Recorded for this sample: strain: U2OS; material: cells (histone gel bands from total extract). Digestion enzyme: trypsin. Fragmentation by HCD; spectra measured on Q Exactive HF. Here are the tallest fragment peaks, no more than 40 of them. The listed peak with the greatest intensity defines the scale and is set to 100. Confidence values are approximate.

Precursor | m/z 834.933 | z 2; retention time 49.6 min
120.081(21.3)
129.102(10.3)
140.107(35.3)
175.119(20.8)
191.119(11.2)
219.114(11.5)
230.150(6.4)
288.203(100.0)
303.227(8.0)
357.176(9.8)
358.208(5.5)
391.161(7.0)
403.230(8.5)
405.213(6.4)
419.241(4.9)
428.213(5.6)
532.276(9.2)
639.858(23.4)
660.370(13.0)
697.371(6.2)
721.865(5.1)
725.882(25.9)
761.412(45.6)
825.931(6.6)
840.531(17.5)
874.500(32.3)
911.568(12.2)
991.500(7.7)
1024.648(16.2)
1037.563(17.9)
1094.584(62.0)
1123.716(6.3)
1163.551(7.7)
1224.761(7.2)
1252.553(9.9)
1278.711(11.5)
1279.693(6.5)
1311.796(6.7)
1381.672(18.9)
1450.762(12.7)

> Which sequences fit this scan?
  FAGDK[+56.0262]GYLTKEDLR | highly likely, 90%

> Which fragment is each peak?
288.20 y2; 1094.58 y9; 761.41 y6; 874.50 y7; 725.88 y12^2+; 639.86 y10^2+; 120.08 immonium F; 175.12 y1; 1381.67 b12; 1037.56 y8; 660.37 y5; 1450.76 y12; 1278.71 y10; 219.11 b2; 191.12 a2; 357.18 internal-GDK[+56.0262]; 532.28 y4; 403.23 y3; 991.50 b9-H2O; 391.16 b4; 825.93 prec-H2O^2+; 405.21 internal-K[+56.0262]GY; 230.15 internal-TK; 697.37 y11^2+; 428.21 internal-AGDK[+56.0262]

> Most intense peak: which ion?
Ion: y2. m/z: 288.203. Corresponds to the last 2 residues (LR), charge 1+.

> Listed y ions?
y1, y2, y3, y4, y5, y6, y7, y8, y9, y10, y11 and y12.

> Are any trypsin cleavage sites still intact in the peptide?
1 missed, following K10.